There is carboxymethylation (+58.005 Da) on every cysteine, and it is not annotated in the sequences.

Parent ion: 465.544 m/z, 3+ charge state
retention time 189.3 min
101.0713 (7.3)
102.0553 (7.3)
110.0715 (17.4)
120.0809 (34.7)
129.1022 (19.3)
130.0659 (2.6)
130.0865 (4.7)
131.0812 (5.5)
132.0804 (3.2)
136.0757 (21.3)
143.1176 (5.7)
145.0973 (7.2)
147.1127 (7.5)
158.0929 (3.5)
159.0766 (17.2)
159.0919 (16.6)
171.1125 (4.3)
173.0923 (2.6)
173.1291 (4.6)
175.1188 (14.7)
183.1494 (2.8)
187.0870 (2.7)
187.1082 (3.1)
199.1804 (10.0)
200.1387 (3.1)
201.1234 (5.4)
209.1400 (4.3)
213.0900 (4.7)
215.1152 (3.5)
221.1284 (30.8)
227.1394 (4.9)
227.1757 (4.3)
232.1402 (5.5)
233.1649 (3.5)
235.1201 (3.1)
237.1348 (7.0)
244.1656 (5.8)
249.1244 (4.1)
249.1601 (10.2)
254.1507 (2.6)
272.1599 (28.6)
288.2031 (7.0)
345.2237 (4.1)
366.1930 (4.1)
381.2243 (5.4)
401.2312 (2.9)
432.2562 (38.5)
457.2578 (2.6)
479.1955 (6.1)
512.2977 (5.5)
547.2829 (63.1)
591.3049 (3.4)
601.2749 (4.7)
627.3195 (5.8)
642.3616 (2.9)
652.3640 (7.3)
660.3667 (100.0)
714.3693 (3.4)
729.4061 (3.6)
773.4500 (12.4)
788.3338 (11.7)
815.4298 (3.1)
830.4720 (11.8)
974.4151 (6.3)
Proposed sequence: TFTAWCN[Deamidated]SHLR - 95%
Calculated mass: 1393.6085 Da
Explained intensity: 24%
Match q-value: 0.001
Precursor neutral mass: 1393.610 Da
Identified fragments:
101.0713 (7.3) ?
102.0553 (7.3) ?
110.0715 (17.4) imm. H
120.0809 (34.7) imm. F
129.1022 (19.3) ?
130.0659 (2.6) ?
130.0865 (4.7) ?
131.0812 (5.5) ?
132.0804 (3.2) ?
136.0757 (21.3) ?
143.1176 (5.7) ?
145.0973 (7.2) ?
147.1127 (7.5) ?
158.0929 (3.5) y1-NH3+
159.0766 (17.2) ?
159.0919 (16.6) imm. W
171.1125 (4.3) ?
173.0923 (2.6) ?
173.1291 (4.6) ?
175.1188 (14.7) y1+
183.1494 (2.8) ?
187.0870 (2.7) ?
187.1082 (3.1) ?
199.1804 (10.0) ?
200.1387 (3.1) ?
201.1234 (5.4) ?
209.1400 (4.3) ?
213.0900 (4.7) ?
215.1152 (3.5) ?
221.1284 (30.8) a2+
227.1394 (4.9) ?
227.1757 (4.3) ?
232.1402 (5.5) ?
233.1649 (3.5) ?
235.1201 (3.1) ?
237.1348 (7.0) ?
244.1656 (5.8) ?
249.1244 (4.1) b2+
249.1601 (10.2) ?
254.1507 (2.6) ?
272.1599 (28.6) ?
288.2031 (7.0) y2+
345.2237 (4.1) ?
366.1930 (4.1) ?
381.2243 (5.4) ?
401.2312 (2.9) ?
432.2562 (38.5) ?
457.2578 (2.6) ?
479.1955 (6.1) y7-NH3++
512.2977 (5.5) y4+
547.2829 (63.1) ?
591.3049 (3.4) ?
601.2749 (4.7) ?
627.3195 (5.8) y5+
642.3616 (2.9) ?
652.3640 (7.3) ?
660.3667 (100.0) ?
714.3693 (3.4) ?
729.4061 (3.6) ?
773.4500 (12.4) ?
788.3338 (11.7) y6+
815.4298 (3.1) ?
830.4720 (11.8) ?
974.4151 (6.3) y7+

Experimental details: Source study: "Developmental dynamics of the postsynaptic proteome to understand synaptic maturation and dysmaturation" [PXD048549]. The study covers Callithrix jacchus and Mus musculus. Sample details: health: normal; time: adult; extract: postsynaptic density fraction. Enzyme used for proteolysis: trypsin. Which instrument and fragmentation? Q Exactive HF-X and HCD.